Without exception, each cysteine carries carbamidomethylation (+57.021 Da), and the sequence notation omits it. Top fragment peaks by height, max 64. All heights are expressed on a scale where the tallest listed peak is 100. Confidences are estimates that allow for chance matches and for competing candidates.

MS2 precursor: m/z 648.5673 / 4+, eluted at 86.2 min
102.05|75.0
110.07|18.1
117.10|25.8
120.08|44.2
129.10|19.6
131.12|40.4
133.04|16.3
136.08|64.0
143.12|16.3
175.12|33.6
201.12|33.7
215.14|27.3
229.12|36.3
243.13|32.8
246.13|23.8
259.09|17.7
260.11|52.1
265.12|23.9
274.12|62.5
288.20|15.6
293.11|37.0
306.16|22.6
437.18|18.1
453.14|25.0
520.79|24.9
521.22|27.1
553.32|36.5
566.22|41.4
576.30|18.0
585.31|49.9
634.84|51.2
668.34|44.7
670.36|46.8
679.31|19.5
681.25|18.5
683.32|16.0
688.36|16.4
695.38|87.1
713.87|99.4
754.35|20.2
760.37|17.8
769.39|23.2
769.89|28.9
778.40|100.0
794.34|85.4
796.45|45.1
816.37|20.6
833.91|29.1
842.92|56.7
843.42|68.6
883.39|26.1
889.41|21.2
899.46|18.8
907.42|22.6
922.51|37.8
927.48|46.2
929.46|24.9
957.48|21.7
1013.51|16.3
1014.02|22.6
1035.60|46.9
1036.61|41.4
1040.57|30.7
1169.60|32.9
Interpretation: LCYELDLEESAVELMKDQHLR 99%
Elemental formula: C111H179N29O38S2 | Error: -0.2 ppm | Source protein: Pentatricopeptide repeat-containing protein 2, mitochondrial (PTCD2, Q8WV60) | Protein positions: 139-159 | Taxon: Homo sapiens | Neutral mass: 2590.240 Da | Order not fixed by the main ion series: L1-C2, M15-K16, Q18-H19
Assigned peaks: y13++ 778.40 | y12++ 713.87 | b6 794.34 | Imm-E 102.05 | y14++ isotope 843.42 | Imm-Y 136.08 | b2 274.12 | y14++ 842.92 | y10++ 634.84 | y9++ 585.31 | y11++ 670.36 | y7 927.48 | y5 668.34 | b4 566.22 | internal-YE 293.11 | y4 553.32 | internal-LD 229.12 | internal-LD-CO 201.12 | y1 175.12 | y9 1169.60 | internal-EL 243.13 | y8 1040.57 | y14-H2O++ 833.91 | y13-H2O++ isotope 769.89 | internal-EL-CO 215.14 | internal-CYE 453.14 | y8++ 520.79 | internal-YE-CO 265.12 | a2 246.13 | y13-H2O++ 769.39 | y17++ isotope 1014.02 | b7 907.42 | b7-H2O 889.41 | b5 679.31 | y15++ 899.46 | Imm-H 110.07 | b3 437.18 | y9-H2O++ 576.30 | internal-EE 259.09 | Imm-C(cam) 133.04 | y17++ 1013.51 | y2 288.20

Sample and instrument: This one is from Homo sapiens. Sample details: extract: whole proteome; method: triplex SILAC (light/medium/heavy), basic reversed-phase fractionation, Q Exactive; silac mix: light lenalidomide 1 uM, medium lenalidomide 10 uM, heavy DMSO; fraction: 06. Digestion protease: trypsin. Fragmentation | HCD.